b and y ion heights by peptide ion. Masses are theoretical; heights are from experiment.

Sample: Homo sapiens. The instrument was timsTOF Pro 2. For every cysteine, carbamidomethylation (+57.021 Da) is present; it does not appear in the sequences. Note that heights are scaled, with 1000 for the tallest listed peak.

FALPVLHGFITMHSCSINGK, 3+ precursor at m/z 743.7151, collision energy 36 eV
318.177 <721> (y3)
431.261 <570> (y4)
528.318 <648> (b5)
567.755 <1000> (y10(2+))
726.342 <703> (y13(2+))
778.461 <606> (b7)
794.872 <527> (y14(2+))
851.414 <576> (y15(2+))
856.426 <945> (b15(2+))
902.415 <509> (y8)
949.474 <661> (y17(2+))
956.484 <315> (b17(2+))
1033.455 <485> (y9)
1041.535 <406> (y19(2+))
1247.587 <612> (y11)

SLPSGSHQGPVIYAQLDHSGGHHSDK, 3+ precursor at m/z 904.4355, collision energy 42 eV
349.172 <402> (y3)
486.231 <760> (y4)
595.271 <849> (y11(2+))
666.321 <503> (b7)
694.819 <503> (y13(2+))
737.333 <129> (y7)
824.365 <464> (y8)
930.953 <1000> (y17(2+))
959.464 <625> (y18(2+))
961.423 <302> (y9)
1076.450 <112> (y10)
1092.022 <525> (y20(2+))

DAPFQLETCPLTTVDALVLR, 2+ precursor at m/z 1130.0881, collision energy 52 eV
288.203 <1000> (y2)
387.271 <634> (y3)
559.251 <812> (b5)
672.335 <643> (b6)
686.420 <938> (y6)
785.488 <804> (y7)
801.378 <402> (b7)
886.536 <893> (y8)
987.583 <911> (y9)
1062.456 <794> (b9)
1197.720 <402> (y11)
1587.841 <652> (y14)